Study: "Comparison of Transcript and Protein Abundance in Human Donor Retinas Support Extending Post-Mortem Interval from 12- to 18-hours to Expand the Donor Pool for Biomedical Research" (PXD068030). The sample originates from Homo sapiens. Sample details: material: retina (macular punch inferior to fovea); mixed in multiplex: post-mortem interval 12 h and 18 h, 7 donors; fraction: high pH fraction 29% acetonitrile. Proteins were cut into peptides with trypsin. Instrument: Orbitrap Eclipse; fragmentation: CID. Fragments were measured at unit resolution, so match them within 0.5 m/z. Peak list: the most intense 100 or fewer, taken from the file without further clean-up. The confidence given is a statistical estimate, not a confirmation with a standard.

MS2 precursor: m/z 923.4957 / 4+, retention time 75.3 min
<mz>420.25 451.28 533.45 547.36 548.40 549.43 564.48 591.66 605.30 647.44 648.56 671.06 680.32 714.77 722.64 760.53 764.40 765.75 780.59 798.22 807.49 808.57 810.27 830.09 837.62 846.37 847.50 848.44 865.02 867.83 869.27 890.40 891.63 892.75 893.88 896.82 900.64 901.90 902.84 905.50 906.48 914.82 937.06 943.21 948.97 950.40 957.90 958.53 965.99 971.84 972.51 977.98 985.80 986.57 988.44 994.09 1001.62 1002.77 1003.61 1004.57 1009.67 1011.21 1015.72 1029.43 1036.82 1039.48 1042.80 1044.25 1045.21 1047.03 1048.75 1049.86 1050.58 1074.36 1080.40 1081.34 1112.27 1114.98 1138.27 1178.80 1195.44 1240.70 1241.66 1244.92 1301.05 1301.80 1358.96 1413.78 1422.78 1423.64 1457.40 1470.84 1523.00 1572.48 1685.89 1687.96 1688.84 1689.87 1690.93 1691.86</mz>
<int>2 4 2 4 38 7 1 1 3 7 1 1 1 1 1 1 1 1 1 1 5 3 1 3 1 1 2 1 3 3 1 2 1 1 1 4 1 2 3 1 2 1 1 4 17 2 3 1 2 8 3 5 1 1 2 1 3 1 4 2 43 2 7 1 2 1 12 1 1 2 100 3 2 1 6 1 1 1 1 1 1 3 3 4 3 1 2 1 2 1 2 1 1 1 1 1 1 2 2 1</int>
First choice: (tmtpro)-K(tmtpro)AEGSTGTSSVDWSSADNVLDGASLVPK(tmtpro) [99%]
Calculated mass: 3689.9570 Da
Intensity explained: 49%
Source protein: Oxysterol-binding protein 2 (OSBP2, Q969R2)
Residues: 475-502
Neutral mass: 3689.954 Da
Stretches of unproven order: K1-V11, W13-S14, S15-V19, D21-A23, S24-L25
Marked peaks: y1 451.28, y2 548.40, y3 647.44, y5 847.50, y14 1689.87, b11²⁺ 807.49, b12²⁺ 865.02, b14²⁺ 1001.62, b19²⁺ 1244.92, b20²⁺ 1301.05, b26³⁺ 1048.75, b13-H2O²⁺ 948.97, y2+i 549.43, y3+i 648.56, y5+i 848.44, y14+i 1690.93